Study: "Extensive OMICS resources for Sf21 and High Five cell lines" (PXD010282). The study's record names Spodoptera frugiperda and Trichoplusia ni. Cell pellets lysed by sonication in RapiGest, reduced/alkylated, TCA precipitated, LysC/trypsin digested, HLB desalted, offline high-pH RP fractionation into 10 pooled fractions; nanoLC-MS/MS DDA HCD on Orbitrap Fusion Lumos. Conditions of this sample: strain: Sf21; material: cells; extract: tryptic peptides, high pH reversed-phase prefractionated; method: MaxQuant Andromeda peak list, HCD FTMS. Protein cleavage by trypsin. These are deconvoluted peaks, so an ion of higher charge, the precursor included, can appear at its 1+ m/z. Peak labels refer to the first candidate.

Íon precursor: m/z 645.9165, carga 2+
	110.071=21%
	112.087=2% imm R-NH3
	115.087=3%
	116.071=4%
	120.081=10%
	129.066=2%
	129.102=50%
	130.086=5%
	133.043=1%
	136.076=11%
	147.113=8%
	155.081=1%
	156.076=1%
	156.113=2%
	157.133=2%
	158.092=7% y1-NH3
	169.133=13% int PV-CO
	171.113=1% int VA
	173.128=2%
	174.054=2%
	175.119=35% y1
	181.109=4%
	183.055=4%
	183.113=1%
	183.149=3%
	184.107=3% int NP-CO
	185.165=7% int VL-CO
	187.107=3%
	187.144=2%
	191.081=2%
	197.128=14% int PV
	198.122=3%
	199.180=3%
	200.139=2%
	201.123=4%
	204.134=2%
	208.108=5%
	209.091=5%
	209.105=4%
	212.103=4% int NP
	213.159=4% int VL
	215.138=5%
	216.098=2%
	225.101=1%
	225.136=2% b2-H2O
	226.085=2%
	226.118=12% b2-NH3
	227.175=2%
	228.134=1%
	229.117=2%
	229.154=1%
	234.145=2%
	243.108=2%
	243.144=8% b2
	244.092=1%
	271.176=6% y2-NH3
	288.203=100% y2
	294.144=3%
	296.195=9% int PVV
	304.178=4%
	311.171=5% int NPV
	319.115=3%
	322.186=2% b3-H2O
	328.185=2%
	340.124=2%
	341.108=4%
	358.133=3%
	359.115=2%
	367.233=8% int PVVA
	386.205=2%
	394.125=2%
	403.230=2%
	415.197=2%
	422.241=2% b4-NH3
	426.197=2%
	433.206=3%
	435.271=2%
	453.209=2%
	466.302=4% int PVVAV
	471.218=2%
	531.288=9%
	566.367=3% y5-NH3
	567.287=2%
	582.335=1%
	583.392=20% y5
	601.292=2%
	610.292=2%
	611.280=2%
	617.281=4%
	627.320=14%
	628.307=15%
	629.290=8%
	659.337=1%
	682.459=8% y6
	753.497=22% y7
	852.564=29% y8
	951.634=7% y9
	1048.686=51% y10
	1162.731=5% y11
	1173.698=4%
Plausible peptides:
1. KNPVVAVPVVLR: 99%
Modifications: none
Molecular formula: C60H107N17O14
Theoretical neutral mass: 1289.8183 Da
Explained intensity: 57%
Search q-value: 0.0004
Residues whose order the peaks leave open: P8-V10